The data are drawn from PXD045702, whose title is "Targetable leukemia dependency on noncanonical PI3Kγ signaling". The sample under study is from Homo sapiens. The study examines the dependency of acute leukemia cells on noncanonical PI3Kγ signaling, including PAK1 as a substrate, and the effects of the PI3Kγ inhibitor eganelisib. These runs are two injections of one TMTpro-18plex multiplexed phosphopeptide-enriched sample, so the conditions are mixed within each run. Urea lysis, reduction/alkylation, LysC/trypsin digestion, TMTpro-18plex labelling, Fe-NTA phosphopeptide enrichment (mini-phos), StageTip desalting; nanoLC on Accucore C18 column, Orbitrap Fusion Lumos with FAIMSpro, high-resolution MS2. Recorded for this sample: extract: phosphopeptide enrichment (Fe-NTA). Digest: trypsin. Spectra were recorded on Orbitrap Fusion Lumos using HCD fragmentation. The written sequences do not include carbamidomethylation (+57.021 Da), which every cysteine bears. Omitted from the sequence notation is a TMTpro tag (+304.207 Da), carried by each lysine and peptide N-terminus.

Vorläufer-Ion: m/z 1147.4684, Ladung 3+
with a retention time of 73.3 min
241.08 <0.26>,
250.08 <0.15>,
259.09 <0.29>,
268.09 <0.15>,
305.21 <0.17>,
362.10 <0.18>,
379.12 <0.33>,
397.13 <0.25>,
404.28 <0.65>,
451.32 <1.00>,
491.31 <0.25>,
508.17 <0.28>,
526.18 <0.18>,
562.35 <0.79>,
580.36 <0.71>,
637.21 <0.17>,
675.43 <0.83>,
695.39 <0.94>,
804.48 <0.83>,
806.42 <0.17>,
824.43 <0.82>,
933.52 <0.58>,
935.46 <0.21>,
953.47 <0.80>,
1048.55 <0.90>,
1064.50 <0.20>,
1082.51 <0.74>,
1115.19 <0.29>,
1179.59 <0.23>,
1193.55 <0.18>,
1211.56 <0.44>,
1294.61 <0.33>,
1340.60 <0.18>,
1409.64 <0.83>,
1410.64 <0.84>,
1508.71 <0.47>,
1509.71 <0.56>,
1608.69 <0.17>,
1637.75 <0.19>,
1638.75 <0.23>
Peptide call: VSALEEDMDDVES(ph)S(ph)EEEEEEDEK (confidence 99%)
Mods: phosphorylation on S13 and phosphorylation on S14
Elemental formula: C121[13C]14H214N26[15N]4O67P2S
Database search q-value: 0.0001
Protein's organism: Homo sapiens
Measured neutral mass: 3439.383 Da
Fragment assignments:
* 241.08 = internal-EE-H2O
* 259.09 = internal-EE
* 305.21 = whole tag
* 362.10 = internal-DMD
* 404.28 = b1
* 451.32 = y1
* 491.31 = b2
* 562.35 = b3
* 580.36 = y2
* 675.43 = b4
* 695.39 = y3
* 804.48 = b5
* 806.42 = y4-H2O
* 824.43 = y4
* 933.52 = b6
* 935.46 = y5-H2O
* 953.47 = y5
* 1048.55 = b7
* 1064.50 = y6-H2O
* 1082.51 = y6
* 1179.59 = b8
* 1193.55 = y7-H2O
* 1211.56 = y7
* 1294.61 = b9
* 1340.60 = y8
* 1409.64 = b10
* 1410.64 = b10 13C
* 1508.71 = b11
* 1509.71 = b11 13C
* 1637.75 = b12
* 1638.75 = b12 13C